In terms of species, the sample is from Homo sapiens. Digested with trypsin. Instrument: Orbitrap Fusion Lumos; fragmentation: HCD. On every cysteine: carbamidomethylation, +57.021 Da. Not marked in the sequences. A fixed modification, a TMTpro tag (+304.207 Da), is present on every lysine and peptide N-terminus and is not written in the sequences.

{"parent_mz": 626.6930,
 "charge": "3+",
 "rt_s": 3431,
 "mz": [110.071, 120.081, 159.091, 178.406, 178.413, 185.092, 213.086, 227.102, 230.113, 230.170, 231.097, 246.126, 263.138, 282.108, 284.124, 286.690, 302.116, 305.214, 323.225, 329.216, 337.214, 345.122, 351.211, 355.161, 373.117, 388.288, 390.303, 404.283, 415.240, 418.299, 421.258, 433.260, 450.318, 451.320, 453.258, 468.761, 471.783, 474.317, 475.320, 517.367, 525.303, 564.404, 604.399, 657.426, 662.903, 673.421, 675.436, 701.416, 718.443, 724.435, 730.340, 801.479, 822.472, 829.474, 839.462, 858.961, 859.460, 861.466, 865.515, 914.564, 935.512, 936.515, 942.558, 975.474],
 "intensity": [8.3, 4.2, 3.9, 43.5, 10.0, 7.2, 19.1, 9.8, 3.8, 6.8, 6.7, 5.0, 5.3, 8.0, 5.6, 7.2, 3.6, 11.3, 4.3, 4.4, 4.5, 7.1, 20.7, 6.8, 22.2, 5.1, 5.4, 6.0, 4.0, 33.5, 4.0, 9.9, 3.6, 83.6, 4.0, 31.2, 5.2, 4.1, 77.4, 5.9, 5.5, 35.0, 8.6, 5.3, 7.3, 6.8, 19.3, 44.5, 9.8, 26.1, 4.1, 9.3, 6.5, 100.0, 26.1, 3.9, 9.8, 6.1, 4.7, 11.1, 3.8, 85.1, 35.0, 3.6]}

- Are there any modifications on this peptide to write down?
  No, nothing to report.

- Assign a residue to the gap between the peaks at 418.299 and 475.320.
  Gap 57.021: glycine (G), residue mass 57.021.

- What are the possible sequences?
  LGPEQLPDCLK
Chance of being right: 0.99

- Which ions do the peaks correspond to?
  185.092 -> int. PD-CO, 213.086 -> int. PD, 227.102 -> int. PE, 284.124 -> int. GPE, 305.214 -> tag ion, 355.161 -> int. PEQ, 373.117 -> int. PDC, 390.303 -> a1, 418.299 -> b1, 451.320 -> y1, 468.761 -> y5++, 475.320 -> b2, 525.303 -> y6++, 564.404 -> y2, 673.421 -> a4, 701.416 -> b4, 724.435 -> y3, 801.479 -> a5, 829.474 -> b5, 839.462 -> y4, 914.564 -> a6, 936.515 -> y5, 942.558 -> b6

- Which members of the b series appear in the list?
  b1, b2, b4, b5 and b6.

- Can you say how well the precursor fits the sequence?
  The m/z calculates to 626.6932, so the error is -0.3 ppm.

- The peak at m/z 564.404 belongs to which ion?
  The peak at m/z 564.404 belongs to y2, i.e. the last 2 residues (LK), charge 1+.